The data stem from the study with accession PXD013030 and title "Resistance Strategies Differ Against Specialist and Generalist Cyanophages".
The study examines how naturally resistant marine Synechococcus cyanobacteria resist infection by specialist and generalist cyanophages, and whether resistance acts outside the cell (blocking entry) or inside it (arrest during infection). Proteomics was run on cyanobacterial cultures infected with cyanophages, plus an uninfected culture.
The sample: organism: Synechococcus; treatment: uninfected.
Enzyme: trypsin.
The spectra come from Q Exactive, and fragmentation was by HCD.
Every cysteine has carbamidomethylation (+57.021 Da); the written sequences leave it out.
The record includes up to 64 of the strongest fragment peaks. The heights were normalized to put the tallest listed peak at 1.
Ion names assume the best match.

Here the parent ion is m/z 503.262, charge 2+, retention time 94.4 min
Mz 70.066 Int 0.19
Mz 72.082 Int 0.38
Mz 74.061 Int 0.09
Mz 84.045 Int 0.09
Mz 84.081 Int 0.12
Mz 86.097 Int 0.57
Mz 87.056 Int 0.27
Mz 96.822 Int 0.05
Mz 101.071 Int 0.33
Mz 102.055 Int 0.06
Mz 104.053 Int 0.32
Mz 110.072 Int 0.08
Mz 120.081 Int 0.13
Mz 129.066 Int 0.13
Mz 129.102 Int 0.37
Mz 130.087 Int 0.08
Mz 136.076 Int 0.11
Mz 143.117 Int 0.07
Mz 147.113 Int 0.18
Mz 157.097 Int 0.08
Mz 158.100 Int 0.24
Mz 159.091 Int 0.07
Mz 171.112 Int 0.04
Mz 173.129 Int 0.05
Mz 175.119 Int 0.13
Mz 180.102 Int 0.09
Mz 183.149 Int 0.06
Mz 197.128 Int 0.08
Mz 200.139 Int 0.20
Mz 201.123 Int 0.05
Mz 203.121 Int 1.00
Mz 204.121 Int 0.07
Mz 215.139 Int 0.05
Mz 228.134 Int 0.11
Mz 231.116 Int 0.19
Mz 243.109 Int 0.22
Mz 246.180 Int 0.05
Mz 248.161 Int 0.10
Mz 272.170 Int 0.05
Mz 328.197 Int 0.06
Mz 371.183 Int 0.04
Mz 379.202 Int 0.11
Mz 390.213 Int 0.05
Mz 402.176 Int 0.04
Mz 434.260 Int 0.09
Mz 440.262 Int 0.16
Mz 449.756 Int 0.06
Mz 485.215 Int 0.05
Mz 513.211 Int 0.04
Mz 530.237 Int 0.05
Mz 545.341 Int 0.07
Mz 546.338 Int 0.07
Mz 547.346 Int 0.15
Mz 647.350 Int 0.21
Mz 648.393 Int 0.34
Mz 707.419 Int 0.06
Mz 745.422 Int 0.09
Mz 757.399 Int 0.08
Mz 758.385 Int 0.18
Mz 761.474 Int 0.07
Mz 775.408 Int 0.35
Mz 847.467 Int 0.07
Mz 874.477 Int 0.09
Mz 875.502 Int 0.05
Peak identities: y1+ 147.113, y2+ 246.180, y5+ 647.350, y6+ 775.408, y7+ 874.477, b2+ 231.116, y1-H2O+ 129.102, y1-NH3+ 130.087, y6-H2O+ 757.399, y6-NH3+ 758.385, y6-H2O++ 379.202, a2+ 203.121, internal-TNW 402.176, internal-QTNW 530.237, immonium V 72.082, immonium T 74.061, immonium Q-NH3 84.045, immonium K-NH3 84.081, immonium N 87.056, immonium Q 101.071, immonium M 104.053, immonium W 159.091
Best match: MVQTNWVK [confident]
Modified residues: none
Elemental formula: C45H72N12O12S
Calculated monoisotopic mass: 1004.5113 Da
Matched intensity: 51%
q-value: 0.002
Precursor neutral mass: 1004.509 Da
Termini: one end was not made by the enzyme
Residues whose order the peaks leave open: T4-W6